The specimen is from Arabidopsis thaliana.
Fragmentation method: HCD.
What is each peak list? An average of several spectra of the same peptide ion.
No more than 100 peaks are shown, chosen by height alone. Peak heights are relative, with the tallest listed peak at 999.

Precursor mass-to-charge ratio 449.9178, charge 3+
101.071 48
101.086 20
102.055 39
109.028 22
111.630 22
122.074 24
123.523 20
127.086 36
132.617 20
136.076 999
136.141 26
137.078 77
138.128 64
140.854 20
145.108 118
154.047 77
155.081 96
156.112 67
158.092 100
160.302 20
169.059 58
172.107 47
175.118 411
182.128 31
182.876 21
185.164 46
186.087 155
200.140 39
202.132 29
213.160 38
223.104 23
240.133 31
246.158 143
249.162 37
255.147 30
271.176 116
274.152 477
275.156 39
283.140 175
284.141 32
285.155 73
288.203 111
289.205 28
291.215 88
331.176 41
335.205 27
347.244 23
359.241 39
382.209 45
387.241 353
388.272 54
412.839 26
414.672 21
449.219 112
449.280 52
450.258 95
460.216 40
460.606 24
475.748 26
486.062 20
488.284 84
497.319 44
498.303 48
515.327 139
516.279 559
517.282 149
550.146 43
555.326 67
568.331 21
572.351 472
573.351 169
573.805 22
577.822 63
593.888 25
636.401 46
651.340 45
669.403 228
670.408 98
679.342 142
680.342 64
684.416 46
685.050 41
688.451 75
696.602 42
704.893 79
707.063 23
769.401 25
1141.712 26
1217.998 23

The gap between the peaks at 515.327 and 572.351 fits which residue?
Taking the difference yields 57.024, in agreement with glycine (G), residue mass 57.021.

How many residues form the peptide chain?
10 residues in total.

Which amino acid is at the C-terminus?
Arginine (R).

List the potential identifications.
(+144.10)-EIEYPGQVLR 0.99

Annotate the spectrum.
immonium Q at 101.07, immonium E at 102.06, int PG-CO at 127.09, immonium Y at 136.08, immonium Y 13C at 137.08, tag ion at 145.11, int PG at 155.08, y1-NH3 at 158.09, y1 at 175.12, int VL-CO at 185.16, int GQ at 186.09, int VL at 213.16, a1 at 246.16, y2-NH3 at 271.18, b1 at 274.15, b1 13C at 275.16, int PGQ at 283.14, int PGQ 13C at 284.14, int GQV at 285.16, y2 at 288.20, y2 13C at 289.21, y6^2 at 335.21, a2 at 359.24, int PGQV at 382.21, b2 at 387.24, a3 at 488.28, y4-H2O at 497.32, y4-NH3 at 498.30, y4 at 515.33, b3 at 516.28, b3 13C at 517.28, y5-NH3 at 555.33, y5 at 572.35, y5 13C at 573.35, a4 at 651.34, y6 at 669.40, y6 13C at 670.41, b4 at 679.34, b4 13C at 680.34

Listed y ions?
y1, y2, y4, y5 and y6.

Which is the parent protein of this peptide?
Oxygen-evolving enhancer protein 2-1, chloroplastic (PSBP1, Q42029), residues 116 to 125.

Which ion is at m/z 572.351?
You are looking at y5 at m/z 572.351, which corresponds to the last 5 residues (GQVLR), charge 1+.